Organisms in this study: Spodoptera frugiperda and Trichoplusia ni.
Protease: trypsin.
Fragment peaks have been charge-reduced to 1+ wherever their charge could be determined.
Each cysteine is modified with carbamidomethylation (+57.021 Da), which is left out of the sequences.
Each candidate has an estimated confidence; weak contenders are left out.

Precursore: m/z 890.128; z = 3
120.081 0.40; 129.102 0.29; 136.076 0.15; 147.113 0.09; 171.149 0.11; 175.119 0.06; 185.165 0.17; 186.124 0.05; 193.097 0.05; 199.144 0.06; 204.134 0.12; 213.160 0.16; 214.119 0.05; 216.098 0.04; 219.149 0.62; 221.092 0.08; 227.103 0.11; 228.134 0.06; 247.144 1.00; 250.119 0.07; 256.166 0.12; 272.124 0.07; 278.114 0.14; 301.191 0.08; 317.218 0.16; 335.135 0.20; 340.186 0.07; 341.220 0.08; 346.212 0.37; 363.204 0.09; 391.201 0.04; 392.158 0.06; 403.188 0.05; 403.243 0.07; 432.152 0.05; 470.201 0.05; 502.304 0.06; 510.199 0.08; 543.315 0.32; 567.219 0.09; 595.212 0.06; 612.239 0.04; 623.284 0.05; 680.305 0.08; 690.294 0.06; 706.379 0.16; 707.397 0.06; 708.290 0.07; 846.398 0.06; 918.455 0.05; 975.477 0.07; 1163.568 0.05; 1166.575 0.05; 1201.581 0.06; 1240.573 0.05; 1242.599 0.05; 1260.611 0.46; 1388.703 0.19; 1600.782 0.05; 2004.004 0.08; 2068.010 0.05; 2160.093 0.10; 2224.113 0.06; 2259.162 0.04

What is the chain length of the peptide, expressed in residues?
25 residues.

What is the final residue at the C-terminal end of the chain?
Lysine (K).

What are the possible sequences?
  VFVVGVGM(+15.99)TNFIKPSTGPDYPELGK (99%)

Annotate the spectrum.
247.144,b2
219.149,a2
1260.611,y12
120.081,immonium F
346.212,b3
543.315,y5
129.102,y1-H2O
1388.703,y13
317.218,y3
706.379,y6
136.076,immonium Y
204.134,y2
256.166,internal-VVG
171.149,internal-VV-CO
227.103,internal-PE
2160.093,y21-CH4SO
147.113,y1
2004.004,y19-CH4SO
510.199,internal-M(+15.99)TNF
340.186,internal-PEL
975.477,y9
502.304,b5
199.144,internal-VV
2224.113,y21
214.119,internal-GVG
1242.599,y12-H2O
918.455,y8
1163.568,y11
2068.010,y19
186.124,y2-H2O
2259.162,y22-CH4SO
216.098,internal-TN